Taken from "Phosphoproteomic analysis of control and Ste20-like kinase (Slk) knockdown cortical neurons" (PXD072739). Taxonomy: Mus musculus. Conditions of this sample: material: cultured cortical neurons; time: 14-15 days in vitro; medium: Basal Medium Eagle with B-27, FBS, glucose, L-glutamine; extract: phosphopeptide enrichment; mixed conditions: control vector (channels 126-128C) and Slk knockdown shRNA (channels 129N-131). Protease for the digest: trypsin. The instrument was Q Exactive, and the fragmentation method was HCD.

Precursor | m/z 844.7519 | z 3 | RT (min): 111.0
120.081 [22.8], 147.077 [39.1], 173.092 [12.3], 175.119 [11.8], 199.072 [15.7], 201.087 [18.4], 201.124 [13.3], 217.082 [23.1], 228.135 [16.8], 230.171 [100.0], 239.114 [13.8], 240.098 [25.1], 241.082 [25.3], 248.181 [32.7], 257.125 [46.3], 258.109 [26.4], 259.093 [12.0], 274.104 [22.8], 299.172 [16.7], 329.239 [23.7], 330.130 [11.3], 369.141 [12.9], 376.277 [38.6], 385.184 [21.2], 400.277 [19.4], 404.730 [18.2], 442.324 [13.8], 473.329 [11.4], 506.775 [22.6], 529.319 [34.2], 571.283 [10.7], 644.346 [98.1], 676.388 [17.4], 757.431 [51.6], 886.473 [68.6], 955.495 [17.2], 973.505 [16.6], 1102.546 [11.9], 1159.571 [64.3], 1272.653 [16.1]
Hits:
  [+229.1629]-VAEDLESEGLMAEEVQAVQQQ - 99%
Molecular formula: C103[13C]4H175N26[15N]O41S
Explained intensity: 76%
From protein: Spectrin alpha chain, non-erythrocytic 1 (Sptan1, P16546)
Precursor neutral mass: 2531.234 Da
Specificity: one end was not made by the enzyme
Residues the ladder does not order: M11-Q20
Ion assignments: y1 +Q 147.077, b1 +[+229.1629]-V 329.239, b2 +A 400.277, b3 +E 529.319, b4 +D 644.346, b5 +L 757.431, b6 +E 886.473, b7 +S 973.505, b8 +E 1102.546, b9 +G 1159.571, b10 +L 1272.653, y2-H2O 257.125, y2-NH3 258.109, y3-H2O 385.184, b7-H2O 955.495, int. AE-CO 173.092, int. ES-H2O 199.072, int. AE 201.087, int. ES 217.082, int. VQ 228.135, int. EE-H2O 241.082, int. EE 259.093, int. SEG 274.104, int. VQA 299.172, int. AEE 330.130, whole tag 230.171